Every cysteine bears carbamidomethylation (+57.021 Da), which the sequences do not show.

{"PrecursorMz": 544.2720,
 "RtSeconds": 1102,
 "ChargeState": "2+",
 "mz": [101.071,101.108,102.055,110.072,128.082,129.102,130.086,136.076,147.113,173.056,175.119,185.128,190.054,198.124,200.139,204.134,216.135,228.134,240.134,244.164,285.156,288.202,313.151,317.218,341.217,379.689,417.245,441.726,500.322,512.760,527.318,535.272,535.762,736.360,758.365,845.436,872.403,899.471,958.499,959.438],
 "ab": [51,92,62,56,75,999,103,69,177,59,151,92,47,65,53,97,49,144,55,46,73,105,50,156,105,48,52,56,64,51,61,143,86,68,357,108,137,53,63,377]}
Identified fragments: 101.108 = a1 | 102.055 = immonium E | 175.119 = y1 | 198.124 = b2-H2O | 216.135 = b2 | 288.202 = y2 | 313.151 = b3-NH3 | 379.689 = y6^2 | 417.245 = y3 | 535.272 = p-H2O^2 | 535.762 = p-NH3^2 | 758.365 = y6 | 872.403 = y7 | 959.438 = y8
Interpretation: KSNPEDELR [firm]
Calculated mass: 1086.5306 Da
Precursor error: -1.0 ppm
Cleavages seen: 6 of 8
From protein: Uncharacterized protein (AXG93_3256s1570, A0A176VJ60)
Taxon: Marchantia polymorpha
Precursor neutral mass: 1086.529 Da
Order not shown by the fragments: P4-D6

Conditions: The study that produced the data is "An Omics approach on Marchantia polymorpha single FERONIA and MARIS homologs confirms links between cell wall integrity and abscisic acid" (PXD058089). The sample analysed here came from Marchantia polymorpha. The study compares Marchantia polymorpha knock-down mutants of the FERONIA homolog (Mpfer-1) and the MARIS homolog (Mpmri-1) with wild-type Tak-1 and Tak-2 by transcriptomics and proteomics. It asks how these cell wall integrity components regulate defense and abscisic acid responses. Recorded for this sample: run type: fraction series; material: thallus with rhizoids; pooled conditions: Tak-1, Tak-2, Mpfer-1, Mpmri-1; extract: strong cation exchange fractionation; fraction: SCX fraction 7. The sample was digested using trypsin. MS instrument: Q Exactive Plus | fragmentation: HCD.